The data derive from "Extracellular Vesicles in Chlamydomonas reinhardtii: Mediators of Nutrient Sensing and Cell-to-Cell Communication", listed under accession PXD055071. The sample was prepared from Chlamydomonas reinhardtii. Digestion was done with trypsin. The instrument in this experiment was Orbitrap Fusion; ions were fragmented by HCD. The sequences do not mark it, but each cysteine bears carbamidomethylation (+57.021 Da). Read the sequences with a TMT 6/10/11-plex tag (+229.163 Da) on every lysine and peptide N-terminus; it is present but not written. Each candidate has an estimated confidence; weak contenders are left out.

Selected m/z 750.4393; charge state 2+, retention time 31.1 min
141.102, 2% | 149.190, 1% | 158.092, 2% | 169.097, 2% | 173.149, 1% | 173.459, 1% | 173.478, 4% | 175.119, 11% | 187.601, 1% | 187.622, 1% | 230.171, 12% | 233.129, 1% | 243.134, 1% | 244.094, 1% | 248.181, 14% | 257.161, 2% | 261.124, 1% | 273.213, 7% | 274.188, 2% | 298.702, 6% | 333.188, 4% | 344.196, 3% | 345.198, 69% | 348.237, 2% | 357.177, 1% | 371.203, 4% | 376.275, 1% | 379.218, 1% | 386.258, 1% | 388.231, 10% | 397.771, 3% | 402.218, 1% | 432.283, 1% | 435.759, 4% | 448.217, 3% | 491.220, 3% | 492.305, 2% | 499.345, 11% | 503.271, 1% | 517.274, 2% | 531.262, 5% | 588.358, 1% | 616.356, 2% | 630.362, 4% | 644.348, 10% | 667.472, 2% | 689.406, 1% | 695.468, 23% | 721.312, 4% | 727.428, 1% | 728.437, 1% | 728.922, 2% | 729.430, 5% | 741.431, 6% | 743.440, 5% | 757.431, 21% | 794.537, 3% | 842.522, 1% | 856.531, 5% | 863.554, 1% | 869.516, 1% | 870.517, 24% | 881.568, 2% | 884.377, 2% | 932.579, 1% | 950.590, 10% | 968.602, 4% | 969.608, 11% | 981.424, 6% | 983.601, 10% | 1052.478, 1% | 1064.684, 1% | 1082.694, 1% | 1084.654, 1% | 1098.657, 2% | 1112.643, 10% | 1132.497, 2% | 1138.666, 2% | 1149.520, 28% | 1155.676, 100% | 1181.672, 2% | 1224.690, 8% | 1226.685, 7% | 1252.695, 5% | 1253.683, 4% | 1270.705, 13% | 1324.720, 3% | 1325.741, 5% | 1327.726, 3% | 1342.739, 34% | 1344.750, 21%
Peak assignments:
m/z 175.12: y1
m/z 274.19: y2
m/z 388.23: y3
m/z 517.27: y4
m/z 630.36: y5
m/z 743.44: y6
m/z 856.53: y7
m/z 969.61: y8
m/z 1098.66: y9
m/z 1155.68: y10
m/z 345.20: b1
m/z 402.22: b2
m/z 531.26: b3
m/z 644.35: b4
m/z 757.43: b5
m/z 870.52: b6
m/z 983.60: b7
m/z 1112.64: b8
m/z 1226.69: b9
m/z 1325.74: b10
m/z 158.09: y1-NH3
m/z 257.16: y2-NH3
m/z 371.20: y3-NH3
m/z 503.27: a3
m/z 616.36: a4
m/z 842.52: a6
m/z 1084.65: a8
m/z 741.43: precursor-H2O²⁺
m/z 243.13: internal EL
m/z 244.09: internal EN
m/z 357.18: internal LEN
m/z 230.17: cleaved tag
Peptide call: N(+0.98)GELLLLENVR - confident, 99%
Backbone bonds with an ion: 10 of 10
Residues whose order the peaks leave open: none